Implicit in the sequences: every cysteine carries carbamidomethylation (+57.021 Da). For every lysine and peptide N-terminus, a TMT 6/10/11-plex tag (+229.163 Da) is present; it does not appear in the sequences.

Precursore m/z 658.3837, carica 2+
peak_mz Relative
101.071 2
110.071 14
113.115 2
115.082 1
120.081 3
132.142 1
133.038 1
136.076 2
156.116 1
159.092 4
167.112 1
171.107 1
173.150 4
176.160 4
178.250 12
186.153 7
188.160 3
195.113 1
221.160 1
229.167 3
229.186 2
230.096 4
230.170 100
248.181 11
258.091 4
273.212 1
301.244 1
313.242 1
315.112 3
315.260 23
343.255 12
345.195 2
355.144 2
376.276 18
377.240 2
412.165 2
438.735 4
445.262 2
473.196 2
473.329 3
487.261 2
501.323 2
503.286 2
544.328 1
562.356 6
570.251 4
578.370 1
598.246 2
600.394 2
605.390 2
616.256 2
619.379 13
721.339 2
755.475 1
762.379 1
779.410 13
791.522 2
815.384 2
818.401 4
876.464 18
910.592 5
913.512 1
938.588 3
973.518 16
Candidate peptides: {"IPPCGWK": "firm, 99%"}
Modifications: only the fixed ones
Elemental formula: C56[13C]8H100N12[15N]2O13S
Calculated mass: 1314.7524 Da
Share of listed intensity explained: 63%
Cleavages seen: 6 of 6
Source protein: Ubiquitin carboxyl-terminal hydrolase 5 (USP5, P45974)
Residues: 192-198
Observed mass: 1314.753 Da
Residues the ladder does not order: none
Explained peaks: y(1) 376.28 | y(2) 562.36 | y(3) 619.38 | y(4) 779.41 | y(5) 876.46 | y(5)++ 438.74 | y(6) 973.52 | y(6)++ 487.26 | b(1) 343.26 | y(4)-NH3 762.38 | a(1) 315.26 | internal PCG 315.11 | internal PPC 355.14 | internal PPCG 412.17 | internal PPCGW 598.25 | immonium W 159.09 | cleaved tag 230.17

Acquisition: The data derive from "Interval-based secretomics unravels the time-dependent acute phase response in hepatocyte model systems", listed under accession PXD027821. Species: Homo sapiens. The protease here was trypsin. Instrument for these spectra: Q Exactive.